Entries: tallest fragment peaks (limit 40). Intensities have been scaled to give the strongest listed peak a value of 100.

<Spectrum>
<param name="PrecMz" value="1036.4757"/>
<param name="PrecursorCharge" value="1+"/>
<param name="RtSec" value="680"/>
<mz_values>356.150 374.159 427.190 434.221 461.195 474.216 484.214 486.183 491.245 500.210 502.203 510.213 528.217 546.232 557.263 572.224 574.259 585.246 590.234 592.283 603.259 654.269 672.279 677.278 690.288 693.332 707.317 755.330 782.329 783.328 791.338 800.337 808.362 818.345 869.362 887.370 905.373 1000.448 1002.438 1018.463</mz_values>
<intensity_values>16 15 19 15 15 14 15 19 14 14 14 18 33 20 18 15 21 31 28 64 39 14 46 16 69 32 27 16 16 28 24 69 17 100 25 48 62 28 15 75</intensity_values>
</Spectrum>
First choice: VEDTTGSQSL
Reliability: almost certain
Not ruled out: none
Chemical formula: C41H69N11O20
Calculated mass: 1035.4720 Da
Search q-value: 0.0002
Protein's organism: Homo sapiens
Assigned peaks: [(818.35, "b8"), (1018.46, "precursor-H2O"), (690.29, "b7"), (800.34, "b8-H2O"), (592.28, "y6"), (905.37, "b9"), (887.37, "b9-H2O"), (672.28, "b7-H2O"), (603.26, "b6"), (528.22, "b5-H2O"), (693.33, "y7"), (585.25, "b6-H2O"), (791.34, "y8-NH3"), (546.23, "b5"), (808.36, "y8"), (434.22, "y4"), (374.16, "int TGSQ"), (474.22, "y5-NH3"), (491.25, "y5")]

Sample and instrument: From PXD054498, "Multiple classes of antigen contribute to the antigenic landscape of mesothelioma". Origin (species): Homo sapiens. Conditions of this sample: material: pleural effusion cells; clinical group: epithelioid malignant pleural mesothelioma; extract: HLA class I peptides (W6/32 immunoprecipitation). Prep note: protease digestion skipped. The spectra were recorded on Bruker Daltonics timsTOF series.